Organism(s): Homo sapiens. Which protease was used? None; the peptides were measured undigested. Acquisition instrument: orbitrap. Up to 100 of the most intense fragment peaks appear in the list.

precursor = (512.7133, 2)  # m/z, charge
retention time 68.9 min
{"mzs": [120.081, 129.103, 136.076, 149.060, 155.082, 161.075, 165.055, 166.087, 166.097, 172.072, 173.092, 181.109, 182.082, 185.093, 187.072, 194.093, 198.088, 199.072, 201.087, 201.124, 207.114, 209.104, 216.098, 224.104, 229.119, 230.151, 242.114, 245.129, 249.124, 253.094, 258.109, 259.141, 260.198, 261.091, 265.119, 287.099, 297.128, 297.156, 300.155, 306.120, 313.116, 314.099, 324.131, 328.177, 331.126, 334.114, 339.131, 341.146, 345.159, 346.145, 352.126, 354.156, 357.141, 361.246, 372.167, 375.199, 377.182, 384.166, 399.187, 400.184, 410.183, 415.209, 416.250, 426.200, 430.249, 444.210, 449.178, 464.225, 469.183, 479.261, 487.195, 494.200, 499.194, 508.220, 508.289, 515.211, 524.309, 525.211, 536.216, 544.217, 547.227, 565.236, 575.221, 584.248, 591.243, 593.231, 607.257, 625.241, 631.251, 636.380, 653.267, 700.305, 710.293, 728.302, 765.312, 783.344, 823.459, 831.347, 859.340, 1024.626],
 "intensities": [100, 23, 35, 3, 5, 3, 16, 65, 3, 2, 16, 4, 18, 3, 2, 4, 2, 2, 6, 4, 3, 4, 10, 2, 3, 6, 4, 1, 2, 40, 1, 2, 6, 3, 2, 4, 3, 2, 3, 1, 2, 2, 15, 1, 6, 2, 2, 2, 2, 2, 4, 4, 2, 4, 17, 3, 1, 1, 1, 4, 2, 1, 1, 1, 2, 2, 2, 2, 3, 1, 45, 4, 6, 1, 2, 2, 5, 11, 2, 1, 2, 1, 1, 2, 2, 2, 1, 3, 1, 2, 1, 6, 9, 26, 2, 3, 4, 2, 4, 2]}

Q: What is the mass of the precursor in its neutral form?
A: 1023.412 Da = 2 × (m/z − 1.00728).

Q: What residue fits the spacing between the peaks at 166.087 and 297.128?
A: Measured gap 131.041 versus residue mass 131.040: a match to methionine (M).

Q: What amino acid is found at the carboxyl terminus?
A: Residue: phenylalanine (F).

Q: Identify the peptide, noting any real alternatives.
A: YAHDPSGMF
Confidence: 0.99

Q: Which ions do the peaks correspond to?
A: immonium F 120.081, immonium Y 136.076, y1 166.087, int AH-CO 181.109, int PS 185.093, a2 207.114, int AH 209.104, int PSG-H2O 224.104, int PSG 242.114, int HD 253.094, y2 297.128, int AHD 324.131, b3-H2O 354.156, int DPSG 357.141, b3 372.167, b4-H2O 469.183, b4 487.195, b5 584.248, y6 653.267, a7 700.305, b7-H2O 710.293, b7 728.302, a8 831.347, b8 859.340

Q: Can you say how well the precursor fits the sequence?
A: A theoretical m/z of 512.7133 puts the error at 0.0 ppm.

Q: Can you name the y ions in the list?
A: y1, y2 and y6.

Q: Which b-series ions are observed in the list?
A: b3, b4, b5, b7 and b8.

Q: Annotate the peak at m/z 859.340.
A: The signal at m/z 859.340 corresponds to b8, namely the first 8 residues (YAHDPSGM), charge 1+.